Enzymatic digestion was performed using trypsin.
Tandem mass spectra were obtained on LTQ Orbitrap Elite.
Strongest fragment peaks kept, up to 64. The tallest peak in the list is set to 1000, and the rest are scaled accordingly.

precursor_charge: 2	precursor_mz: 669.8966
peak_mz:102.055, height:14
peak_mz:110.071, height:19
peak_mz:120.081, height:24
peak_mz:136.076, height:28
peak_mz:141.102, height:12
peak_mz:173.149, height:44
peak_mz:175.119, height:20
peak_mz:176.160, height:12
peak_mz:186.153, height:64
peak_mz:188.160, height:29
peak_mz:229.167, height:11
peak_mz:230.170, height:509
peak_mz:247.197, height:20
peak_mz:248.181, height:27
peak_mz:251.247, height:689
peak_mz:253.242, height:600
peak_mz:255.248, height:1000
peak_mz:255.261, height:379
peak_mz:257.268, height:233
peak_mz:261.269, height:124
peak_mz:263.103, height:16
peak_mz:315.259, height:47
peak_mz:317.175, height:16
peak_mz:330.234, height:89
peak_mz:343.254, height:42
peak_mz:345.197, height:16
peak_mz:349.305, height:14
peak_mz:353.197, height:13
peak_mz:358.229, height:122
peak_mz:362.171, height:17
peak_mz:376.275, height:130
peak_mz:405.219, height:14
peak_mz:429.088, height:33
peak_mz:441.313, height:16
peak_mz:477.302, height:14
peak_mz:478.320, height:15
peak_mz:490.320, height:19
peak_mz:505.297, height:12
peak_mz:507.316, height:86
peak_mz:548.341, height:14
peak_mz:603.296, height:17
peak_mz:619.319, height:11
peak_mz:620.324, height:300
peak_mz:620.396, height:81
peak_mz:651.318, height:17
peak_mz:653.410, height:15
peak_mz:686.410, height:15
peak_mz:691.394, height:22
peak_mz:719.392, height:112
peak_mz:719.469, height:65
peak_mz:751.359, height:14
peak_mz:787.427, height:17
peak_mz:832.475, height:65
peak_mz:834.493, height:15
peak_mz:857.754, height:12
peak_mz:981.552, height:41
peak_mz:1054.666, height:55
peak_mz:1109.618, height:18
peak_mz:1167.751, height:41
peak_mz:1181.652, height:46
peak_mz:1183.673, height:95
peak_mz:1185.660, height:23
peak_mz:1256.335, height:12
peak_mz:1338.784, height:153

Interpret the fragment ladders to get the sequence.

The neutral mass calculated from the precursor m/z 669.8966 and charge 2+ is 1337.779 Da.

Start at 19.018 (water plus a proton) and follow the y series from the C-terminus:
y1 376.275: +357.257 = K(+229.16)
y2 507.316: +131.041 = M
y3 620.396: +113.080 = L/I
y4 719.469: +99.073 = V
y5 834.493: +115.024 = D
Step from the final y ion to the whole peptide (MH+): 504.29 = tentatively F + Q, after taking off the terminal +229.16, order unknown

Starting from a proton (1.007), the b series reads from the N-terminus:
b1 358.229: +357.222 = Q with the terminal +229.16
b2 505.297: +147.068 = F
b3 620.324: +115.027 = D
b4 719.392: +99.068 = V
b5 832.475: +113.083 = L/I
The gap from the last b ion to the whole peptide (MH+, less water) is 488.30, which corresponds to tentatively K(+229.16) + M, order unknown

Peptide match [TMT6plex]-QFDVLMK[TMT6plex]; calc. mass 1337.778 Da. Telling L from I takes more than these masses.

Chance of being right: 99%
Fragment matches: F immonium (120.081) | intact tag (230.170) | a(1)+ (330.234) | b(1)+ (358.229) | y(1)+ (376.275) | a(2)+ (477.302) | b(2)+ (505.297) | y(2)+ (507.316) | b(3)-NH3+ (603.296) | b(3)+ (620.324) | y(3)+ (620.396) | a(4)+ (691.394) | b(4)+ (719.392) | y(4)+ (719.469) | b(5)+ (832.475) | y(5)+ (834.493) | precursor+ (1338.784)